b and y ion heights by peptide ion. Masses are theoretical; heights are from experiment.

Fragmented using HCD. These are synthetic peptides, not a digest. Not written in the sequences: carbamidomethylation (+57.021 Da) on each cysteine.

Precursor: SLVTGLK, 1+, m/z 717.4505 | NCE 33
147.113/23 y1
201.123/48 b2
260.197/15 y2
300.192/18 b3
317.218/53 y3
401.239/9 b4
418.266/100 y4
458.261/27 b5
517.334/36 y5
571.345/11 b6
630.419/3 y6

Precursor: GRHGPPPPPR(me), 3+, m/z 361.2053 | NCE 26
176.098/4 b3 2+
189.135/9 y1
204.609/16 b4 2+
214.130/4 b2
240.650/5 y4 2+
253.135/83 b5 2+
286.187/8 y2
289.176/11 y5 2+
301.662/100 b6 2+
337.703/5 y6 2+
350.188/9 b7 2+
351.189/3 b3
366.214/1 y7 2+
383.240/43 y3
408.210/58 b4
480.293/90 y4
505.263/13 b5
577.346/51 y5
602.316/2 b6

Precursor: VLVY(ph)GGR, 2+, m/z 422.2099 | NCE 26
175.119/2 y1
213.160/28 b2
289.162/6 y3
312.228/1 b3
316.134/15 y5 2+
372.676/21 y6 2+
532.192/34 y4
631.260/100 y5
744.344/19 y6

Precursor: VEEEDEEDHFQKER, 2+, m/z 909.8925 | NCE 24
175.119/28 y1
432.257/17 y3
560.315/22 y4
602.230/22 b5
609.281/34 y9 2+
666.794/12 y10 2+
707.383/35 y5
731.316/32 y11 2+
795.837/92 y12 2+
844.442/100 y6
860.358/43 y13 2+
959.469/33 y7
975.343/77 b8
1088.512/27 y8
1112.401/19 b9
1217.555/20 y9
1259.470/19 b10
1332.582/15 y10
1387.528/15 b11
1515.623/12 b12
1644.666/19 b13

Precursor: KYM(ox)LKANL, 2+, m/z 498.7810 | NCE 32
132.102/42 y1
246.145/71 y2
292.166/38 b2
317.182/17 y3
376.212/25 b6 2+
433.234/46 b7 2+
434.733/12 y7 2+
439.201/42 b3
445.277/87 y4
552.285/100 b4
558.361/58 y5
680.380/63 b5
705.396/96 y6
751.417/58 b6
865.460/12 b7
868.460/100 y7

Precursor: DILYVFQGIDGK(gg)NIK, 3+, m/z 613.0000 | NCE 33
147.113/18 y1
229.118/93 b2
260.197/9 y2
342.202/31 b3
374.240/9 y3
394.717/5 y6 2+
505.266/9 b4
543.799/4 y9 2+
604.334/5 b5
616.378/6 y4
617.333/21 y10 2+
666.867/8 y11 2+
673.399/31 y5
748.399/10 y12 2+
788.426/100 y6
804.941/5 y13 2+
901.510/21 y7
958.532/85 y8
1086.590/14 y9
1233.659/28 y10

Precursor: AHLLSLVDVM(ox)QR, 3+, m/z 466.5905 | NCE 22
175.119/4 y1
209.103/2 b2
225.610/2 y3 2+
275.144/15 y4 2+
303.178/11 y2
318.197/2 b6 2+
322.187/7 b3
332.658/13 y5 2+
367.732/5 b7 2+
382.192/15 y6 2+
425.245/6 b8 2+
435.271/6 b4
450.213/40 y3
522.303/15 b5
549.281/25 y4
635.388/67 b6
664.308/100 y5
734.456/12 b7
763.377/11 y6
849.483/21 b8
948.551/2 b9

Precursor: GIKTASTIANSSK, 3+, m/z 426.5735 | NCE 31
147.113/19 y1
171.113/6 b2
234.145/11 y2
299.208/2 b3
310.174/3 y6 2+
321.177/21 y3
400.255/2 b4
435.220/26 y4
471.293/5 b5
490.256/3 y10 2+
506.257/100 y5
554.304/4 y11 2+
558.325/6 b6
619.341/20 y6
659.372/17 b7
720.389/4 y7